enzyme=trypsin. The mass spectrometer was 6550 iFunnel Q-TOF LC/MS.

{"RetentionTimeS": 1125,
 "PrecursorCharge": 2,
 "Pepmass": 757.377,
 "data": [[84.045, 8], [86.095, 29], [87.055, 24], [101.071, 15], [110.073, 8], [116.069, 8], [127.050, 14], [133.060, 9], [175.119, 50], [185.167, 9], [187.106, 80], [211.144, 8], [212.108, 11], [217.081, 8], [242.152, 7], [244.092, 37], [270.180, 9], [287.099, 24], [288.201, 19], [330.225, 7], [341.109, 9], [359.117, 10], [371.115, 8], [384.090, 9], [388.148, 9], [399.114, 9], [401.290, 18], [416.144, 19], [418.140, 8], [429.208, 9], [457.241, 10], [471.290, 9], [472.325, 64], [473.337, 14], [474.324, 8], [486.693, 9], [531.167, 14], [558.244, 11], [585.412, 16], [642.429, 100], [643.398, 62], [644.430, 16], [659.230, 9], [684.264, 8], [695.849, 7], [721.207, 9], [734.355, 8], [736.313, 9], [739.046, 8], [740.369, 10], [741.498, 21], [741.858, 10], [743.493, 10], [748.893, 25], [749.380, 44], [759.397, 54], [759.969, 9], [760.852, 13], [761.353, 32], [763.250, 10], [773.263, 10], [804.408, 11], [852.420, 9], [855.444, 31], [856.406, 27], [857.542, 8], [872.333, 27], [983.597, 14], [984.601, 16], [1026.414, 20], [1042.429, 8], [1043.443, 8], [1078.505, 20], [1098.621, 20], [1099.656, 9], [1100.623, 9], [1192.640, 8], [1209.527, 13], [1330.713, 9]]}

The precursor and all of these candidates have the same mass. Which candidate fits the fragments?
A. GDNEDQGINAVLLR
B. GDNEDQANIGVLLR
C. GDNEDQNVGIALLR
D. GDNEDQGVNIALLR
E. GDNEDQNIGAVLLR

Answer: C
Count of matched b and y ions: 9 for A, 9 for B, 16 for C, 12 for D and 11 for E.

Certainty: confident
Fragment assignments:
mz,ion
175.119,y(1)
288.201,y(2)
401.290,y(3)
472.325,y(4)
585.412,y(5)
642.429,y(6)
741.498,y(7)
983.597,y(9)
1098.621,y(10)
287.099,b(3)
416.144,b(4)
531.167,b(5)
659.230,b(6)
773.263,b(7)
872.333,b(8)
1042.429,b(10)
399.114,b(4)-NH3
1209.527,b(12)-NH3
388.148,a(4)
242.152,internal GIA
270.180,internal VGI
341.109,internal DNE-H2O
359.117,internal DNE
84.045,E-H2O immonium
86.095,L/I immonium
87.055,N immonium
101.071,Q immonium
984.601,y(9) isotope